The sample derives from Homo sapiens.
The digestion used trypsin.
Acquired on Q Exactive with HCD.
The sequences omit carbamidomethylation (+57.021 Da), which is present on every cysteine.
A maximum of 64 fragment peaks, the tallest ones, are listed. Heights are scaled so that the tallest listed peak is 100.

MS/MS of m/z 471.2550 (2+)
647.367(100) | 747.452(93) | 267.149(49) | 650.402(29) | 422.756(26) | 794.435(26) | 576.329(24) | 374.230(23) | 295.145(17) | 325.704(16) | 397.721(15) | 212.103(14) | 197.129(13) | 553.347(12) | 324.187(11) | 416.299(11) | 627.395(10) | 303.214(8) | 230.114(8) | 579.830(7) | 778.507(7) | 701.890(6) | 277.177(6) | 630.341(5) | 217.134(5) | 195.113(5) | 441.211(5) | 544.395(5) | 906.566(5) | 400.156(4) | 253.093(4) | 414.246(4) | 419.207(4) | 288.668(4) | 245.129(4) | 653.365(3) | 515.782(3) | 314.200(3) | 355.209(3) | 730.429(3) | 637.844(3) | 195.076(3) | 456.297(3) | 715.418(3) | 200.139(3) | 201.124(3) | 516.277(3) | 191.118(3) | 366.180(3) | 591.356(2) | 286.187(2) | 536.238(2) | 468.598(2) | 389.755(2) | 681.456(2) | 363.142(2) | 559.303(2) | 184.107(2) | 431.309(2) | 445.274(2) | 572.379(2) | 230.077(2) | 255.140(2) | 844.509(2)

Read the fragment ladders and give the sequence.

The precursor sits at m/z 471.2550 with charge 2+, so the neutral mass is 940.495 Da.

The y ions, taken from the C-terminus, build up from water plus a proton (19.018):
y2 303.214: +284.196 = tentatively K + R, order unknown
y3 416.299: +113.085 = L/I
y4 576.329: +160.030 = C(+57.02)
y5 647.367: +71.038 = A
y6 794.435: +147.068 = F
Beyond the last y ion, up to the whole peptide (MH+): 147.07 = F

Reading the b ions from the N-terminus, with a proton (1.007) as the start:
b2 295.145: +294.138 = perhaps F + F
b3 366.180: +71.035 = A

These steps get as far as FFACL<284.196>, leaving the gaps open. I and L are not distinguished.

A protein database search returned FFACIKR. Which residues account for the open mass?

- KR: calculated 284.196, observed 284.196
The peptide's calculated mass is 940.495 Da.

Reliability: confident, 99%
Ions assigned:
647.367  y5
267.149  a2
794.435  y6
576.329  y4
295.145  b2
397.721  y6^2
324.187  y5^2
416.299  y3
303.214  y2
630.341  y5-NH3
288.668  y4^2
366.180  b3
286.187  y2-NH3
559.303  y4-NH3
Apparently also in the isolation window: TQPNLDNCPFHDQPHLKRK, 5+, precursor 469.84. Ions: b2 230.114, y3 431.309, b4 441.211, y4 544.395, y5 681.456, y6 778.507, y7 906.566